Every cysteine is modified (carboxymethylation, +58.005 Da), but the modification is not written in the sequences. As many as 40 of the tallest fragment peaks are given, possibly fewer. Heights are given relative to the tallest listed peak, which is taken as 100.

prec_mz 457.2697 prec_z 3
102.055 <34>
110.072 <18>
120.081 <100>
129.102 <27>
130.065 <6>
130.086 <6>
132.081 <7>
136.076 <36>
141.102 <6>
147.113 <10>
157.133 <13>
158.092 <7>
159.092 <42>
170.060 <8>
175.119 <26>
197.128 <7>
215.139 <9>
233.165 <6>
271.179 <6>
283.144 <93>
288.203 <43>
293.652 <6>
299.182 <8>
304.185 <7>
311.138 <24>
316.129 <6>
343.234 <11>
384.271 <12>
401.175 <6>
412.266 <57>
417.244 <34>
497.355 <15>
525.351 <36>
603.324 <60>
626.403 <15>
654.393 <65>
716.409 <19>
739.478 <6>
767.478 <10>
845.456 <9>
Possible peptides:
* RAALLELWELR	near certain
Modifications: none
Chemical formula: C63H104N18O16
Monoisotopic mass: 1368.7878 Da
Mass error: -0.4 ppm
Explained intensity: 55%
Taxon: Callithrix jacchus
Observed mass: 1368.787 Da
Stretches of unproven order: R1-A3
Annotation: 175.119 (y1 +R), 288.203 (y2 +L), 417.244 (y3 +E), 603.324 (y4 +W), 716.409 (y5 +L), 845.456 (y6 +E), 299.182 (b3 +RAA), 412.266 (b4 +L), 525.351 (b5 +L), 654.393 (b6 +E), 767.478 (b7 +L), 158.092 (y1-NH3), 271.179 (y2-NH3), 293.652 (y4-NH3²⁺), 384.271 (a4), 497.355 (a5), 739.478 (a7), 316.129 (internal-WE), 102.055 (imm. E), 159.092 (imm. W)

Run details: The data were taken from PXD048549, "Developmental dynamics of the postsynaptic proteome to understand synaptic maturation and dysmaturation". Species in the dataset: Callithrix jacchus and Mus musculus. Protease for the digest: trypsin. Mass spectrometer Q Exactive HF-X, fragmentation HCD.